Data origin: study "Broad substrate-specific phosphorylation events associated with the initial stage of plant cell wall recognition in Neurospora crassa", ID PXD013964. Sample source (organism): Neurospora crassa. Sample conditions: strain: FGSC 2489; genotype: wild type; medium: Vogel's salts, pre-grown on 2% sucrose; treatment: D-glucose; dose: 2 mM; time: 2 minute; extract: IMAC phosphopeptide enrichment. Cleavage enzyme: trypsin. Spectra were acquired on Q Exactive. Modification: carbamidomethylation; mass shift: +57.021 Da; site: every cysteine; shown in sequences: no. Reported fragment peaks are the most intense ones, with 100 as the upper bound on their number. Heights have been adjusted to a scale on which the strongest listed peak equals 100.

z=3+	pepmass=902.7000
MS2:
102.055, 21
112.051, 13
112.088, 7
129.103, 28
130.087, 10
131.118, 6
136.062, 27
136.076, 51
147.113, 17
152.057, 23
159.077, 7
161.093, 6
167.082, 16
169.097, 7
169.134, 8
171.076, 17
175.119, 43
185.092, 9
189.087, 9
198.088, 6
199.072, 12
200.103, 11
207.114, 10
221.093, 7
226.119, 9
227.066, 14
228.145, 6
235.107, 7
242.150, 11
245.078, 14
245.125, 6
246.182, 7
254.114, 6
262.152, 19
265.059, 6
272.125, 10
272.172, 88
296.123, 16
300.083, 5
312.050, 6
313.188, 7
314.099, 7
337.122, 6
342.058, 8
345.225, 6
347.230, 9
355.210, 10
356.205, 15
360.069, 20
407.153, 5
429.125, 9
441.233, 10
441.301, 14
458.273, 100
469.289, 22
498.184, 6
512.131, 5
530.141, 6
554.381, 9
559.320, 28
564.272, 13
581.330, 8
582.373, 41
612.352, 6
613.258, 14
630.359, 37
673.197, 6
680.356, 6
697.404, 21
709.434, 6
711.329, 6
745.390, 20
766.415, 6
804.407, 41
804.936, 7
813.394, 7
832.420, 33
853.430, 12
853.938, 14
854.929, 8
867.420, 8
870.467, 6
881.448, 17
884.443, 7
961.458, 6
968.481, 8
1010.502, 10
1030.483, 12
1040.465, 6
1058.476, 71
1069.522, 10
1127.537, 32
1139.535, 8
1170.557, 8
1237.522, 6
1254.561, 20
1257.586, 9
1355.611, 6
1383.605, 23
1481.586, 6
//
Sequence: RAQIIDS(+79.97)DEEDEPS(+79.97)ESDATPVSR, confident
Molecular formula: C102H166N30O52P2; Precursor mass error: +1.4 ppm; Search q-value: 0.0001; Protein match: Chromodomain helicase (crf6-1, V5IRK0); Residues: 145-167; Taxon: Neurospora crassa; Residues the ladder does not order: R1-A2, S7-E10, D11-E12, P13-S14, P20-V21
Assigned peaks: 102.055 imm(E), 112.088 imm(R-NH3), 175.119 y1, 228.145 b2, 245.125 y2-NH3, 262.152 y2, 313.188 int. AQI, 356.205 b3, 441.233 b8-H3PO4(2+), 458.273 y4, 469.289 b4, 554.381 a5, 559.320 y5, 564.272 y11-H3PO4(2+), 582.373 b5, 612.352 y6-H2O, 613.258 y11(2+), 630.359 y6, 697.404 b6, 745.390 y7, 766.415 b7-H3PO4, 832.420 y8, 881.448 b8-H3PO4, 961.458 y9, 1010.502 b9-H3PO4, 1030.483 y10-H3PO4, 1127.537 y11-H3PO4, 1139.535 b10-H3PO4, 1237.522 b10, 1254.561 b11-H3PO4, 1383.605 b12-H3PO4, 1481.586 b12